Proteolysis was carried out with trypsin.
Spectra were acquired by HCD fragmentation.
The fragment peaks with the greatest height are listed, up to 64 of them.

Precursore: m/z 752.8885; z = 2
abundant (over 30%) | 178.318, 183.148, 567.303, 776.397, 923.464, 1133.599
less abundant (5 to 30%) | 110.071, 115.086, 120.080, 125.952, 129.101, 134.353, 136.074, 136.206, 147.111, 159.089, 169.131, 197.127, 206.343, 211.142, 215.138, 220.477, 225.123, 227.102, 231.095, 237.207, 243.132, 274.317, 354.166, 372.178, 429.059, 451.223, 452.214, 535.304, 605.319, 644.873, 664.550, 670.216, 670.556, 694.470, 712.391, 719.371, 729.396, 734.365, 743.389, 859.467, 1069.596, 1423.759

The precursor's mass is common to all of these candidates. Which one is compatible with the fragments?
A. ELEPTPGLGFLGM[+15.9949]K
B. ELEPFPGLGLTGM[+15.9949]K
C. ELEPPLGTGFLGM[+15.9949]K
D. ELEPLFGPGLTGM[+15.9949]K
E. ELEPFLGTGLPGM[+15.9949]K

(D)

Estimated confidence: 0.99
Matched peaks: imm F 120.080; y1-H2O+ 129.101; y1+ 147.111; internal-PL-CO 183.148; internal-PL 211.142; a2+ 215.138; b2-H2O+ 225.123; internal-EP 227.102; b2+ 243.132; b3-H2O+ 354.166; b3+ 372.178; b4-H2O+ 451.223; y4+ 452.214; y11-CH4SO++ 535.304; y11++ 567.303; y7+ 719.371; b6+ 729.396; y8+ 776.397; y9-CH4SO+ 859.467; y9+ 923.464; y11-CH4SO+ 1069.596; y11+ 1133.599